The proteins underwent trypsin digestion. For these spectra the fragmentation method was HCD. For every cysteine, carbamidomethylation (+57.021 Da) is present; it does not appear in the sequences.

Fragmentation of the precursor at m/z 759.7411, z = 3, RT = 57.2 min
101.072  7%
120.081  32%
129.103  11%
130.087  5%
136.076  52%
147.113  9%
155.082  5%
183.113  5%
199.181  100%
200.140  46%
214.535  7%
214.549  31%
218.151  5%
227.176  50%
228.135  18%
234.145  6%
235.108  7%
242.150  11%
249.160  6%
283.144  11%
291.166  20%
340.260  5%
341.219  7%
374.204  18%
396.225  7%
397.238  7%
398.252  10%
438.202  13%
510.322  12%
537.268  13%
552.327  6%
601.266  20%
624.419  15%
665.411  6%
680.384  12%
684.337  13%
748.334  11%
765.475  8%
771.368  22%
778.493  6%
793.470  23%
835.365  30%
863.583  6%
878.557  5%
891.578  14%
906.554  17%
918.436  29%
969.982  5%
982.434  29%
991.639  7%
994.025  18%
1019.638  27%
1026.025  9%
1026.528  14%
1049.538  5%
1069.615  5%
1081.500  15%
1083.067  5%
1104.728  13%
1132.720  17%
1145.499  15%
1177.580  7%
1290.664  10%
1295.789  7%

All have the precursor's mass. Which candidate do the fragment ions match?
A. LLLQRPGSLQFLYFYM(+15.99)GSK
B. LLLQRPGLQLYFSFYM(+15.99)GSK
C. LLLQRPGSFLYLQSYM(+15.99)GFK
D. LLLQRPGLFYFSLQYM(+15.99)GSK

LLLQRPGLQLYFSFYM(+15.99)GSK (B). For the b and y ions, the match counts are 12 for A, 20 for B, 7 for C and 12 for D.

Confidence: 0.99
Labelled peaks:
imm Q	101.072
imm F	120.081
y1-H2O	129.103
y1-NH3	130.087
imm Y	136.076
y1	147.113
int. PG	155.082
a2	199.181
b2	227.176
y2	234.145
int. FS	235.108
int. LQ	242.150
y3	291.166
b3	340.260
y4-CH4SO	374.204
int. PGLQ	396.225
int. LQR	398.252
y4	438.202
b9++	510.322
y5-CH4SO	537.268
y5	601.266
b5	624.419
y6-CH4SO	684.337
y6	748.334
y7-CH4SO	771.368
b7	778.493
y7	835.365
a8	863.583
b8	891.578
y8-CH4SO	918.436
y8	982.434
a9	991.639
b16++	994.025
b9	1019.638
y17++	1026.025
y17++ iso1	1026.528
y9-CH4SO	1081.500
a10	1104.728
b10	1132.720
y9	1145.499
b11	1295.789